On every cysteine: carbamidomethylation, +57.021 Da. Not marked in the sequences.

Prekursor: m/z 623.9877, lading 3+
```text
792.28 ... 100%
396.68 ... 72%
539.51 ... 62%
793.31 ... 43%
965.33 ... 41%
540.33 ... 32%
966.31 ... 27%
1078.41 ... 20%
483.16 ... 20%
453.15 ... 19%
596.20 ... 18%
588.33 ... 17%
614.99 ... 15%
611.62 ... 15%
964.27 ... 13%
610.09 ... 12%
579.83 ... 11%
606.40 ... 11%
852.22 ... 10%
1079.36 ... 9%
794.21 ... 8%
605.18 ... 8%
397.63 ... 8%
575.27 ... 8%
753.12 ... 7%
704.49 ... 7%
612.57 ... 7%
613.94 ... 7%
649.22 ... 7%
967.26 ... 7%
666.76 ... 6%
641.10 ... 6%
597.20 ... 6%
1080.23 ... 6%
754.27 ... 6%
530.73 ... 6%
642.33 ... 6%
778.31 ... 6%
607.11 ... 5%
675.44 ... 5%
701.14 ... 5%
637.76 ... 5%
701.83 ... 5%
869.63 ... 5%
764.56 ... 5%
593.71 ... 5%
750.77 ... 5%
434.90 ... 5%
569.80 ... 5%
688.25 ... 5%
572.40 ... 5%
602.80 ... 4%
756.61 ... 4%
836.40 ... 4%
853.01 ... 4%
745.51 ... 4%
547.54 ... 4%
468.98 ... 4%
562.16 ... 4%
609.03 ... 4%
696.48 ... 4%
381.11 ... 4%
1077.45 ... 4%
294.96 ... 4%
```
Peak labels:
- y8, 792.28
- y8^2, 396.68
- b9^2, 539.51
- y8 M+1, 793.31
- b8, 965.33
- b8 M+1, 966.31
- b9, 1078.41
- b8^2, 483.16
- y9^2, 453.15
- y6, 596.20
- b10^2, 588.33
- b7, 852.22
- b9 M+1, 1079.36
- y11^2, 575.27
- y6 M+1, 597.20
- b11^2, 637.76
- b13^2, 701.83
- y3, 381.11
Call: LAMQ[Deamidated]EFMILPVGASSFK
Estimated probability: 90%
Other contenders: none in contention
Formula: C86H136N18O24S2; Precursor mass error: -0.2 ppm; Observed mass: 1868.941 Da

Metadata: Peptides were produced with trypsin as the protease. Frag. method: CID. The fragment scans are low resolution (about ±0.5 m/z).